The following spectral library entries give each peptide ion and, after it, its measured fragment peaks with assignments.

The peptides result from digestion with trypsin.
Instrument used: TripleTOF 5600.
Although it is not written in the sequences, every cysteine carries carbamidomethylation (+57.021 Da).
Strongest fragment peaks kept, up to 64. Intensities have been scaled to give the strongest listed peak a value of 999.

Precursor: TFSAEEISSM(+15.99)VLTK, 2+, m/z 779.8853
120.081 ... 86 <Imm-F>
131.085 ... 49
133.087 ... 196
147.117 ... 49
159.079 ... 49
176.113 ... 37
177.109 ... 61
221.130 ... 795 <a(2)>
228.138 ... 98
230.153 ... 61 <y(2)-H2O>
240.139 ... 73
248.161 ... 233 <y(2)>
249.124 ... 257 <b(2)>
249.159 ... 73
261.129 ... 73
297.162 ... 61
318.142 ... 190 <b(3)-H2O>
334.143 ... 61 <int(SM(+15.99)V)>
336.156 ... 159 <b(3)>
361.239 ... 144 <y(3)>
389.182 ... 74 <b(4)-H2O>
417.160 ... 110 <int(SAEE)>
458.231 ... 110
460.317 ... 73 <y(4)>
518.224 ... 148 <b(5)-H2O>
536.228 ... 73 <b(5)>
541.308 ... 62
573.283 ... 147
607.336 ... 99
647.257 ... 135 <b(6)-H2O>
665.292 ... 132
694.380 ... 207 <y(6)>
714.418 ... 86
717.399 ... 86
763.423 ... 999
774.321 ... 99
782.402 ... 175
800.424 ... 110
830.345 ... 73
830.493 ... 110 <y(8)-CH4SO>
885.533 ... 86
894.497 ... 345 <y(8)>
912.505 ... 73
920.455 ... 139
959.518 ... 78
981.536 ... 95
1000.529 ... 61
1005.536 ... 73 <y(9)-H2O>
1019.513 ... 197
1023.549 ... 313 <y(9)>
1024.452 ... 95
1067.543 ... 101
1088.563 ... 49
1099.464 ... 37 <b(10)>
1132.616 ... 73
1152.567 ... 160 <y(10)>
1159.622 ... 61 <y(11)-CH4SO>
1219.654 ... 86
1246.622 ... 135
1310.635 ... 445 <y(12)>
1310.718 ... 49
1412.639 ... 73 <b(13)>
1558.773 ... 814 <precursor>
2018.835 ... 75
Est. probability: 99%